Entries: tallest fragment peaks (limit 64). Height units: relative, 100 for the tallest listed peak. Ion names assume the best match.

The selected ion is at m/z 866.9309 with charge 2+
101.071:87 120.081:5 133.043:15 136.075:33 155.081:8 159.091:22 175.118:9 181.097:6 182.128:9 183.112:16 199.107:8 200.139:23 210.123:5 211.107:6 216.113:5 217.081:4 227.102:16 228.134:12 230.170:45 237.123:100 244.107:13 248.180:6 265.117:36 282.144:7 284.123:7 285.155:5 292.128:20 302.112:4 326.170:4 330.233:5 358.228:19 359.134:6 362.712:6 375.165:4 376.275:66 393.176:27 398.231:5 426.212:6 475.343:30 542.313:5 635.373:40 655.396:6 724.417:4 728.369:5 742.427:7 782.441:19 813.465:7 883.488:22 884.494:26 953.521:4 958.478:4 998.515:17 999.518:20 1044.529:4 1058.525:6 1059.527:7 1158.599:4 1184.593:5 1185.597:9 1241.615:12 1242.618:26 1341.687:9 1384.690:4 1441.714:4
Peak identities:
376.28	y1+
475.34	y2+
635.37	y3+
782.44	y4+
883.49	y5+
998.52	y6+
1184.59	y7+
1241.62	y8+
265.12	b2+
393.18	b3+
375.17	b3-H2O+
237.12	a2+
200.14	int QV-CO
216.11	int GW-CO
217.08	int DT
228.13	int QV
244.11	int GW
285.16	int QVG
292.13	int YQ
302.11	int WD
359.13	int GWD
101.07	immonium Q
120.08	immonium F
133.04	immonium C(cam)
136.08	immonium Y
159.09	immonium W
230.17	whole tag
999.52	y6+ M+1
Candidate: TYQVGWDTFC(+57.02)VK(+229.16) [0.99]
PTMs: carbamidomethylation on C10 and a TMT 6/10/11-plex tag on K12
Molecular formula: C77[13C]4H118N17[15N]O22S
Calculated monoisotopic mass: 1731.8493 Da
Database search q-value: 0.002
Residues the ladder does not order: T1-Y2

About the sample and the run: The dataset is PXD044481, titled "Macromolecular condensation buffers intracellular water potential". Organism of origin: Mus musculus. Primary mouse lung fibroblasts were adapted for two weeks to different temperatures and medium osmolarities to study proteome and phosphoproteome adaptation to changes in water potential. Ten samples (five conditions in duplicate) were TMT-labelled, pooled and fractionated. Conditions of this sample: material: primary lung fibroblasts; tmt channels: control, hypoosmotic, hyperosmotic, low temperature, high temperature (duplicates) mixed in one run. Digest: trypsin. Spectra were recorded on Q Exactive using HCD fragmentation.